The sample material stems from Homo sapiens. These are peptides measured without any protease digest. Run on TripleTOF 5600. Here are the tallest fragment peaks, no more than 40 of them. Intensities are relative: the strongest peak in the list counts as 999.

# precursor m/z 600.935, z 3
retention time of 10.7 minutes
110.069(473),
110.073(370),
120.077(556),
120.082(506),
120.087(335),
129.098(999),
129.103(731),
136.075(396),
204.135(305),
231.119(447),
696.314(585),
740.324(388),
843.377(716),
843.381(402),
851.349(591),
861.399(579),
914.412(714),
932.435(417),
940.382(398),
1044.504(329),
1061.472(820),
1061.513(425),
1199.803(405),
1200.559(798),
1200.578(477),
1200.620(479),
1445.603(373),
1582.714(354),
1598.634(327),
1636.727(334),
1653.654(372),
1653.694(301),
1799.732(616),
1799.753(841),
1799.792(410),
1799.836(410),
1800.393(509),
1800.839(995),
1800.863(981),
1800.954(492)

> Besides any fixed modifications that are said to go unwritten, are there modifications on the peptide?
No modification to report.

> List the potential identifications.
FAHRDFSAEYEEDGK
Confidence: 99%

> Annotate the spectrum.
110.07 (immonium H); 120.08 (immonium F); 129.10 (y1-H2O); 136.08 (immonium Y); 204.14 (y2); 740.32 (y6); 843.38 (b7-H2O); 851.35 (y7-H2O); 861.40 (b7); 914.41 (b8-H2O); 932.44 (b8); 940.38 (y8); 1061.47 (b9); 1445.60 (y12); 1582.71 (y13); 1653.69 (y14)

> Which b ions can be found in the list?
b7, b8 and b9.

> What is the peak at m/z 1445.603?
The ion at m/z 1445.603 is y12, corresponding to the last 12 residues (RDFSAEYEEDGK), charge 1+.